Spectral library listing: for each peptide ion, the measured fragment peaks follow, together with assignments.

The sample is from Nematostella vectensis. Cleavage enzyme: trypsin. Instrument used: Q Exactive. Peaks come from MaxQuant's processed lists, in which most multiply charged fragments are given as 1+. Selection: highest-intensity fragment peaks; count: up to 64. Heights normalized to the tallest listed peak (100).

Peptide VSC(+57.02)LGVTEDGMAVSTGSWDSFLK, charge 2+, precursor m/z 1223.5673
238.118 3
246.128 4 C(+57.02)L-CO internal
248.069 5 SC(+57.02) internal
252.863 4
256.130 4
260.197 4 y2
274.122 5 C(+57.02)L internal
329.127 29 b3-H2O
331.142 12 C(+57.02)LG internal
347.137 18 b3
369.213 8
400.166 12
402.215 3
407.266 4 y3
418.174 5 SC(+57.02)LG internal
426.234 4
430.213 4 C(+57.02)LGV internal
472.224 3
489.249 11 a5
494.297 15 y4
499.235 15 b5-H2O
517.245 26 b5
571.291 3
588.319 5 a6
598.297 10 b6-H2O
600.282 3
602.286 4
609.323 12 y5
616.313 4 b6
618.294 3
631.826 4
775.344 3
795.400 10 y6
882.434 5 y7
939.455 29 y8
974.506 4
1040.499 17 y9
1091.836 4
1109.530 3 y10-H2O
1127.534 100 y10
1129.528 8
1202.527 3 b12-H2O
1226.601 39 y11
1262.635 20
1297.638 43 y12
1301.572 3 b13-H2O
1344.655 3
1376.674 4
1422.102 3
1428.678 7 y13
1450.698 16
1451.177 3
1480.669 7
1485.696 24 y14
1486.719 18
1487.697 3
1600.730 39 y15
1711.731 3
1729.757 13 y16
1830.818 77 y17
1929.898 5 y18
1930.888 7 y18+i
1986.912 24 y19
1988.899 5
Chance of being right: 99%

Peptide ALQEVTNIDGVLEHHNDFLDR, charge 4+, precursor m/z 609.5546
173.129 6 VT-CO internal
175.119 27 y1
183.113 10 VT-H2O internal
185.129 13 b2
185.165 5
200.139 5 NI-CO internal
201.123 18 VT internal
216.097 12 TN internal
228.135 9 NI internal
229.119 8 EV internal
230.114 5 QE-CO internal
258.108 10 QE internal
269.124 6
272.122 7 DGV internal
284.158 5
312.154 8
313.189 5 b3
340.149 5
357.174 8 QEV internal
382.208 15
434.203 10
442.230 8 b4
451.230 14
479.225 11
497.232 8
507.230 6
520.257 14
541.295 5 b5
550.298 21 y4
593.290 6
651.307 5
665.311 5
670.297 16
729.460 6
769.362 27
774.867 6 y13-H2O²⁺
779.371 30 y6
831.385 6
841.406 6
868.430 20
916.427 45 y7
957.562 9
984.506 9 b9
1005.494 18
1053.486 48 y8
1164.519 9 y9-H2O
1182.522 13
1182.530 6 y9
1292.643 16
1295.612 51 y10
1394.678 10 y11
1405.724 22
1451.700 81 y12
1549.712 10 y13-NH3
1566.726 100 y13
1575.725 6
1679.816 23 y14
1776.837 8 y15-NH3
1793.860 18 y15
1859.898 7
1877.877 6 y16-NH3
1894.902 23 y16
1993.966 7 y17
2233.061 30 y19-H2O
Chance of being right: 99%

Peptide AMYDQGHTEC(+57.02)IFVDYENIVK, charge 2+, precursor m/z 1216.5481
246.181 10 y2
279.098 3
359.265 3 y3
369.176 7
387.187 4
407.156 6 YDQ internal
427.201 4
440.213 24
445.212 11
458.224 25
473.309 10 y4
522.184 3 DYEN internal
555.296 4
556.294 6
571.310 9
572.310 10
573.307 70
574.308 100
602.354 4 y5
642.348 8
644.344 8
645.348 14
706.435 6
758.429 3
765.413 16 y6
775.317 9 a7
803.309 9 b7
880.433 15 y7
904.363 7 b8
931.533 5
967.464 4 y16-H2O²⁺
967.954 6 y16-NH3²⁺
976.452 5 y16²⁺
976.969 3
979.512 4 y8
1033.400 7 b9
1093.966 5 b18²⁺
1094.450 6
1115.517 4 y18²⁺
1126.579 13 y9
1172.638 22
1193.428 7 b10
1198.633 11
1199.621 10
1239.668 6 y10
1306.525 13 b11
1330.642 4
1399.681 9 y11
1453.578 8 b12
1528.741 9 y12
1536.854 7
1552.654 16 b13
1612.878 8
1629.770 15 y13
1664.886 8
1667.670 8
1667.685 6 b14
1823.847 8 y15
2042.064 4
2414.078 38
2432.102 95 parent
2463.125 5
2658.249 4
2713.363 5
Chance of being right: 99%

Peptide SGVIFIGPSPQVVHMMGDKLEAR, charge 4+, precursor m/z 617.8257
173.092 3 EA-CO internal
185.092 3 PS internal
187.071 26
197.092 2
199.108 3
201.087 10 EA internal
201.123 3
213.087 3
224.103 2 GPS-H2O internal
226.119 6 b3-H2O
233.165 19 IF-CO internal
242.114 3 GPS internal
242.150 2
244.129 18 b3
246.156 8 y2
258.108 17
260.197 3
261.160 9 IF internal
325.188 5 PQV internal
329.218 3 a4
343.197 2
348.155 3
357.212 6 b4
359.154 3
363.202 2
370.245 2
371.229 3 KLE internal
387.151 9
388.255 6
391.197 4
424.254 3 PQVV internal
476.287 3 a5
488.282 3 y4
501.339 7
504.282 6 b5
525.757 2 y9²⁺
534.219 3
561.308 3
602.388 24
691.345 2
701.455 25
788.424 7 y7
848.524 37
849.410 9
849.926 10
919.465 8 y8
959.554 2
977.565 18
1048.604 8
1050.503 9 y9
1187.565 22 y10
1286.632 15 y11
1385.701 15 y12
1496.734 5 y13-NH3
1513.757 7 y13
1575.769 3
1610.811 100 y14
1679.836 8 y15-H2O
1697.844 5 y15
1707.828 3
1794.895 19 y16
1833.905 5 y17-H2O
1851.916 57 y17
1965.002 8 y18
Chance of being right: 99%